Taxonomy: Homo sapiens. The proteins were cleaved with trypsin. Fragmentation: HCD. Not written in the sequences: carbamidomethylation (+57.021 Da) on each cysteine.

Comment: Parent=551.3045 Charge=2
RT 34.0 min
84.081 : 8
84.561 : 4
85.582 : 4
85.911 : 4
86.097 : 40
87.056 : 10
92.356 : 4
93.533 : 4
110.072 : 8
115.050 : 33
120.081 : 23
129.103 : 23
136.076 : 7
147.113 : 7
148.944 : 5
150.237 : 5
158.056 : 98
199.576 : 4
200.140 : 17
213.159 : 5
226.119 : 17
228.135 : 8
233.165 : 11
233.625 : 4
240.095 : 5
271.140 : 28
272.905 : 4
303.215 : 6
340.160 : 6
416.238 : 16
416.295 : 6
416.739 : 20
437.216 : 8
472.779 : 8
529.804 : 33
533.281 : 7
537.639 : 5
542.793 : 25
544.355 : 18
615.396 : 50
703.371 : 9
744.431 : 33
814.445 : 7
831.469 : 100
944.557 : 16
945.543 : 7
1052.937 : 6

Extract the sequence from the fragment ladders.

At charge 2+, a precursor m/z of 551.3045 gives a neutral mass of 1100.594 Da.

Take water plus a proton (19.018) as the start and read the y series from the C-terminus:
y1 147.113: +128.095 = K
y2 303.215: +156.102 = R
y3 416.295: +113.080 = L/I
y4 544.355: +128.060 = Q
y5 615.396: +71.041 = A
y6 744.431: +129.035 = E
y7 831.469: +87.038 = S
y8 944.557: +113.088 = L/I
Last y ion to whole peptide (MH+): 157.04 = N with the terminal +43.01

b series read N-terminus first; origin at a proton (1.007):
b1 158.056: +157.049 = N with the terminal +43.01
b2 271.140: +113.084 = L/I

Match = (carb)-NLSEAQLRK, mass (calc.) = 1100.594 Da. The masses do not tell L from I, so that choice is not read from the ladders.

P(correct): 99%
Fragment matches: y1 (147.113); y2 (303.215); y3 (416.295); y4 (544.355); y5 (615.396); y6 (744.431); y7 (831.469); y7++ (416.238); y8 (944.557); y8++ (472.779); b1 (158.056); b2 (271.140); y1-H2O (129.103); y7-NH3 (814.445); b3-H2O (340.160); prec-NH3++ (542.793); K-NH3 immonium (84.081); L/I immonium (86.097); N immonium (87.056)